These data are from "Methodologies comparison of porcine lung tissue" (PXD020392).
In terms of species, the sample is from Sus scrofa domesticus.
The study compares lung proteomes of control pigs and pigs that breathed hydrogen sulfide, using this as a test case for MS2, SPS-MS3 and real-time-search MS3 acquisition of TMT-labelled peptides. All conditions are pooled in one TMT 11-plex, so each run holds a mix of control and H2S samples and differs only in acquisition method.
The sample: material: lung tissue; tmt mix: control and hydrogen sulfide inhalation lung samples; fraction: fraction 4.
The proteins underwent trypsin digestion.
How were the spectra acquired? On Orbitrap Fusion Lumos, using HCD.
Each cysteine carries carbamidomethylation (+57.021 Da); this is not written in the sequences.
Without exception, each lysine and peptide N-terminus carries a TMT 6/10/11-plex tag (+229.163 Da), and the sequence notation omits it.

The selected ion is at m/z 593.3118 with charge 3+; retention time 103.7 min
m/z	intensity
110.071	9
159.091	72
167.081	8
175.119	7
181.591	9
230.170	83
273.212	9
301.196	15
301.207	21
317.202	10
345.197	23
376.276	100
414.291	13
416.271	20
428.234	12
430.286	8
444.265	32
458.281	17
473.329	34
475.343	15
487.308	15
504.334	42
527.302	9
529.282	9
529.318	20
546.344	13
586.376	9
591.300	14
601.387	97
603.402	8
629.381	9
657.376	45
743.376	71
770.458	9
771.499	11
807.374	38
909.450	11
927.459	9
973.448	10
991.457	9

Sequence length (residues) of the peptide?
It has 11 residues.

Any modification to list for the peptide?
Yes. To report: oxidation on M3.

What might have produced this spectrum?
DVM(+15.99)TDPSWPQK
P(correct): 99%
Runners-up: none in contention

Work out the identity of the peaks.
y1: 376.276
y3: 601.387
tag ion: 230.170
imm. W: 159.091
b5-CH4SO: 743.376
y2: 504.334
b5: 807.374
b2: 444.265
b1: 345.197
a2: 416.271
y3++: 301.196
y2-NH3: 487.308
b3: 591.300
b7-H2O: 973.448
a1: 317.202
b3-CH4SO: 527.302
b7-CH4SO: 927.459
b7: 991.457

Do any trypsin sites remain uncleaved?
No missed sites.